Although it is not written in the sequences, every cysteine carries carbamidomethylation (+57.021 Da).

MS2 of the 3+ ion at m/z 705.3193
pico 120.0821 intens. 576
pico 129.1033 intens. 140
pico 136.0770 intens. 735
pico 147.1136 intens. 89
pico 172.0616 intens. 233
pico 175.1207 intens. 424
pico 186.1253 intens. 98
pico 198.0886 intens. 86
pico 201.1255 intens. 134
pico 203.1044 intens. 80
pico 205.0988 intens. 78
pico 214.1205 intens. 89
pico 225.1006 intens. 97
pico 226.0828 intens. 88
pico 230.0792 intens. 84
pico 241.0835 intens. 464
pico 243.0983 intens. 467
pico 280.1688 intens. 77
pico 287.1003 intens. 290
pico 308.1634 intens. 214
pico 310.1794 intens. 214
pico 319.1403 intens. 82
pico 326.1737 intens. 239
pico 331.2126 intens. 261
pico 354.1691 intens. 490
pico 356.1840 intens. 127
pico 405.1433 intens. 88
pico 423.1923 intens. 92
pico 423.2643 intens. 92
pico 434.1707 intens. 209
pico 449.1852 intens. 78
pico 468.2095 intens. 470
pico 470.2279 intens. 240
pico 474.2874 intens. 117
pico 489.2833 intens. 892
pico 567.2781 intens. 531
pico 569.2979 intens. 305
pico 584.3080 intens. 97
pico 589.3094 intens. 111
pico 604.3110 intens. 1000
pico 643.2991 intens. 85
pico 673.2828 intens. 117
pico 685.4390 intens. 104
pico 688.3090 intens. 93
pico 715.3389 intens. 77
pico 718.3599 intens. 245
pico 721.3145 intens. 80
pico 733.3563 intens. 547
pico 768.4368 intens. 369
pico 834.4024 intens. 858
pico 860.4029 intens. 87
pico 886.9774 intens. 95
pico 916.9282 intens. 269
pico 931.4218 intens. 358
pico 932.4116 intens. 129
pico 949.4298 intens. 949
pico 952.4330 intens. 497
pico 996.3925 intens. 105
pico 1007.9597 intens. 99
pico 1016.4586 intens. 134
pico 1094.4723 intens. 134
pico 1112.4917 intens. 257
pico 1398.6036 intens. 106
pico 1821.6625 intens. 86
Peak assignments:
y1 +R 175.1207
y3 +GV 331.2126
y5 +GT 489.2833
y6 +D 604.3110
y7 +E 733.3563
y8 +T 834.4024
y9 +D 949.4298
y10 +Y 1112.4917
y13 +GND 1398.6036
b1 +[+42.0106]-E 172.0616
b2 +A 243.0983
b3 +L 356.1840
b4 +N 470.2279
b5 +V 569.2979
y7-H2O 715.3389
y9-H2O 931.4218
y9-NH3 932.4116
y10-H2O 1094.4723
int. NV-CO 186.1253
int. FG 205.0988
int. NV 214.1205
int. ND 230.0792
int. GND 287.1003
int. FGN 319.1403
int. FGND 434.1707
F immonium 120.0821
Y immonium 136.0770
Sequence: [+42.0106]-EALNVFGNDYDTEDGTGVR - 99%
Modified residues: acetylation on the N-terminus; Chemical formula: C89H132N24O36; Protein: UDP-glucose 4-epimerase (GALE, Q14376); Residues: 221-239; Neutral mass: 2112.936 Da

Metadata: Material from Homo sapiens was analysed. Digestion of the proteins employed trypsin. For these spectra the fragmentation method was HCD.